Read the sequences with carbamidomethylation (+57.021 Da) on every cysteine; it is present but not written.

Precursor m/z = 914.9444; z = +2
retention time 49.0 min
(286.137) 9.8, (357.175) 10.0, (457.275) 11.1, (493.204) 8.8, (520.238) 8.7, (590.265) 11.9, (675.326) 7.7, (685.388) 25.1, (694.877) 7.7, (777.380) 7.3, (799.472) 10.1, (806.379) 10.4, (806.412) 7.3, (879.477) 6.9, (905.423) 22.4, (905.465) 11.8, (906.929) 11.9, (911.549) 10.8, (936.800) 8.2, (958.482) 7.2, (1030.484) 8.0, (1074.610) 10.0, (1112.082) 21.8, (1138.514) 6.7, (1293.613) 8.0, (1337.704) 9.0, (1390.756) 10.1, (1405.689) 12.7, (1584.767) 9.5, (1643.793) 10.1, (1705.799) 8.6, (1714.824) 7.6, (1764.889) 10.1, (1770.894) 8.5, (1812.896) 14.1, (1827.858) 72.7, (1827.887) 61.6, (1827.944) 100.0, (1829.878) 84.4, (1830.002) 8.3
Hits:
1. NTNYDM(ox)YLLDINVPK (90%)
Modified residues: oxidation on M6; Precursor mass error: +1.6 ppm; Organism: Chryseobacterium nematophagum
Fragment annotation: 685.388 = y(6); 457.275 = y(4); 911.549 = y(8); 1074.610 = y(9); 493.204 = b(4); 1714.824 = y(14)

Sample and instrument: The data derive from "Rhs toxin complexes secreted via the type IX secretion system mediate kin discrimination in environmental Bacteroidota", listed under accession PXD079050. Species sampled: Chryseobacterium nematophagum. Protease used: trypsin. Instrument = timsTOF HT.